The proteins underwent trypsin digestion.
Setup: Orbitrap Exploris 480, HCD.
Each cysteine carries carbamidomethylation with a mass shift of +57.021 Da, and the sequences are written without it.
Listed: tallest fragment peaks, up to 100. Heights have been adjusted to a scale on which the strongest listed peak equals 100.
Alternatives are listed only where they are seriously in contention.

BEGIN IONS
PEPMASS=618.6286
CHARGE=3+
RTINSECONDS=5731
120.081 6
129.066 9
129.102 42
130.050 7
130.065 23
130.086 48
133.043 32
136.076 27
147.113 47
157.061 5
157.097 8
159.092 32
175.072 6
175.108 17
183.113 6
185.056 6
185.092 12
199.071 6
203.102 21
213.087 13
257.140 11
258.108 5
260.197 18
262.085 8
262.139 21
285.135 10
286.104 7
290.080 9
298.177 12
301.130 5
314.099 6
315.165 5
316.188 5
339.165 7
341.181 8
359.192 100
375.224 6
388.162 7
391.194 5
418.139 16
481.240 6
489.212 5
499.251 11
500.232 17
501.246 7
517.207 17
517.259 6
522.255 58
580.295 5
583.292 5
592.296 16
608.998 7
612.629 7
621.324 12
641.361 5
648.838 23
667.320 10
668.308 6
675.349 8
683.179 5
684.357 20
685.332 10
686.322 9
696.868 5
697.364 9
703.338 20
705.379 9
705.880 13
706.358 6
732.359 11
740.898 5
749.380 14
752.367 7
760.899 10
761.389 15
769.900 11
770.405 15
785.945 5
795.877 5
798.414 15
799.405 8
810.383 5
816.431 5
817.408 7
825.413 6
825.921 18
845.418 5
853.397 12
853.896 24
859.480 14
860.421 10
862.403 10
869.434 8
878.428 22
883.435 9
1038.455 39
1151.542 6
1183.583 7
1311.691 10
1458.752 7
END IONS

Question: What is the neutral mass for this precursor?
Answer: Using (m/z − 1.00728) × 3, the mass is 1852.864 Da.

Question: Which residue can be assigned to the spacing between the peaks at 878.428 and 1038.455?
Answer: The step is 160.027; cysteine (C) with carbamidomethylation has residue mass 160.031 and matches it.

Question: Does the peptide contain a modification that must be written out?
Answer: None.

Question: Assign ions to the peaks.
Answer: 147.11: y1, 262.14: y2, 359.19: y3, 522.26: y4, 621.32: y5, 749.38: y6, 878.43: y7, 1038.46: y8, 1151.54: y9, 203.10: b2, 316.19: b3, 517.26: b5, 703.34: b6, 816.43: b7, 129.10: y1-H2O, 130.09: y1-NH3, 341.18: y3-H2O, 732.36: y6-NH3, 860.42: y7-H2O, 185.09: b2-H2O, 298.18: b3-H2O, 499.25: b5-H2O, 500.23: b5-NH3, 685.33: b6-H2O, 686.32: b6-NH3, 798.41: b7-H2O, 799.41: b7-NH3, 175.11: a2, 675.35: a6, 612.63: prec-H2O³⁺, 213.09: int(PD), 258.11: int(EQ), 262.09: int(CE-CO), 290.08: int(CE), 301.13: int(NW), 315.17: int(LSN), 388.16: int(SNW), 391.19: int(QVY), 418.14: int(CEQ), 501.25: int(LSNW), 517.21: int(CEQV), 133.04: immonium C(cam), 136.08: immonium Y, 159.09: immonium W

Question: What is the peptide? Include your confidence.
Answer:
  TTLSNWLCEQVYPDK [99%]

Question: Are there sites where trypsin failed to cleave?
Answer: No.

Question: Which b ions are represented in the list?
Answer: b2, b3, b5, b6 and b7.

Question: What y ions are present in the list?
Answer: y1, y2, y3, y4, y5, y6, y7, y8 and y9.

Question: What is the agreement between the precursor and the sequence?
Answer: Taking 618.6295 as the calculated m/z, the error equals -1.4 ppm.